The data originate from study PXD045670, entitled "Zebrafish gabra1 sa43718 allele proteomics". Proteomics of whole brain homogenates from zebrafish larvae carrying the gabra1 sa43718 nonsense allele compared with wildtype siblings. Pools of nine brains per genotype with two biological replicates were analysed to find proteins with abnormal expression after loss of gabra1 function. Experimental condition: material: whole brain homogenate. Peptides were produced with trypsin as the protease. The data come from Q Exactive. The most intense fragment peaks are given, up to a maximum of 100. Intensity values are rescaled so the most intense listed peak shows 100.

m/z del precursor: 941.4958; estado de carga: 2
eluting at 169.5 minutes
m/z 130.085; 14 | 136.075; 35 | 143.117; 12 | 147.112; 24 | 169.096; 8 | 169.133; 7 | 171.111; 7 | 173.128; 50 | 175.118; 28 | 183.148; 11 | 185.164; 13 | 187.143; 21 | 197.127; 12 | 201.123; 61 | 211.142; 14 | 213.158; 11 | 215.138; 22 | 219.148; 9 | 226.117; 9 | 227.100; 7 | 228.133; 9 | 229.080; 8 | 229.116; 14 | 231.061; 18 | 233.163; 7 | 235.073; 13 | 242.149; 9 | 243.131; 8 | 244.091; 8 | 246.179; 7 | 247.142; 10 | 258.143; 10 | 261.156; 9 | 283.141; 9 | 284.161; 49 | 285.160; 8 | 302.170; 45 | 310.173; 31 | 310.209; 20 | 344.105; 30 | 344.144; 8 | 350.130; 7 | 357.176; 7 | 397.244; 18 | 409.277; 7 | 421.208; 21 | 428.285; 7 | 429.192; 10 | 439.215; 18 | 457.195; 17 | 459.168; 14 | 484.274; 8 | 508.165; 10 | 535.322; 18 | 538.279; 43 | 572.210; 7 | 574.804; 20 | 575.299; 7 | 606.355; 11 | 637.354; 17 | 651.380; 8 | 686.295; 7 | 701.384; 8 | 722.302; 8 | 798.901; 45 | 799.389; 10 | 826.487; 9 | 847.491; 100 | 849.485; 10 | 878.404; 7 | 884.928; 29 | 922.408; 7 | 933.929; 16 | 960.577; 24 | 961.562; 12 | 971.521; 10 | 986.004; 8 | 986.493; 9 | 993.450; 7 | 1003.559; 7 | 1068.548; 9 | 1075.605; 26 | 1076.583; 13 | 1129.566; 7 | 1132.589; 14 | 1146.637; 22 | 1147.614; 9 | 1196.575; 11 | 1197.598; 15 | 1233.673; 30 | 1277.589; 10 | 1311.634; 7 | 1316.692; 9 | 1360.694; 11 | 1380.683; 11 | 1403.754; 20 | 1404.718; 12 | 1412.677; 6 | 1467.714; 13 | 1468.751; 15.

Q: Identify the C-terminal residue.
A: K, lysine.

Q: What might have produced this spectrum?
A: TVTLSM[Oxidation]SADIPLVVEYK, probability 99%

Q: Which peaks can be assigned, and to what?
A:
147.112  y1+
310.173  y2+
439.215  y3+
538.279  y4+
637.354  y5+
847.491  y7+
960.577  y8+
1075.605  y9+
1146.637  y10+
1233.673  y11+
1380.683  y12+
1467.714  y13+
201.123  b2+
302.170  b3+
922.408  b9+
130.085  y1-NH3+
421.208  y3-H2O+
284.161  b3-H2O+
397.244  b4-H2O+
484.274  b5-H2O+
1068.548  b11-CH4SO+
173.128  a2+
183.148  int. IP-CO
185.164  int. LV-CO
187.143  int. TL-CO
197.127  int. TL-H2O
211.142  int. IP
213.158  int. LV
215.138  int. TL
229.116  int. DI
235.073  int. SM[Oxidation]
310.209  int. PLV
409.277  int. PLVV
701.384  int. PLVVEY
136.075  imm. Y